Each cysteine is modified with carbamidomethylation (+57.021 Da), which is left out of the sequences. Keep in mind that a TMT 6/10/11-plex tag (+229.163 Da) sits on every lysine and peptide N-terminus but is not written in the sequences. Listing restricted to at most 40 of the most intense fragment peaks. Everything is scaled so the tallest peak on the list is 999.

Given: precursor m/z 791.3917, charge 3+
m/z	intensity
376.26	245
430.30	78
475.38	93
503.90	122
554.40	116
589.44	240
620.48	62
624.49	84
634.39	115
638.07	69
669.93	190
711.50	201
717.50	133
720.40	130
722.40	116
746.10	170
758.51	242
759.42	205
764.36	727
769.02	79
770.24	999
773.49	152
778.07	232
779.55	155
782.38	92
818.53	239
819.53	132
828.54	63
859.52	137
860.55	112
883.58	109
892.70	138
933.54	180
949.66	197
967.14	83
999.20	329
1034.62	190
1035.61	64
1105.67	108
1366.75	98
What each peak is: 376.26 = y1 | 430.30 = b5++ | 475.38 = y2 | 503.90 = b6++ | 554.40 = b7++ | 589.44 = y3 | 624.49 = y9-H2O++ | 634.39 = b8++ or y14+++ | 669.93 = b9++ | 711.50 = b10-H2O++ | 717.50 = y4 | 720.40 = b10++ | 722.40 = b4 | 769.02 = b11-H2O++ | 778.07 = b11++ | 818.53 = y5 | 819.53 = y5 isotope | 828.54 = b12++ | 859.52 = b5 | 883.58 = b13-H2O++ | 892.70 = b13++ | 933.54 = y6 | 949.66 = b14++ | 999.20 = b15++ | 1034.62 = y7 | 1035.61 = y7 isotope | 1105.67 = y8 | 1366.75 = y10
Shortlist:
1. EIYSHM[Oxidation]TCATDTQNVK (99%)
Monoisotopic mass: 2371.1554 Da | Matched intensity: 58% | Bonds covered: 12 of 15 | Stretches of unproven order: E1-S4

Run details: The sample was prepared from Mus musculus. Protease for the digest: trypsin. Data were collected with CID fragmentation on Orbitrap Fusion Lumos. The fragment scans are low resolution (about ±0.5 m/z).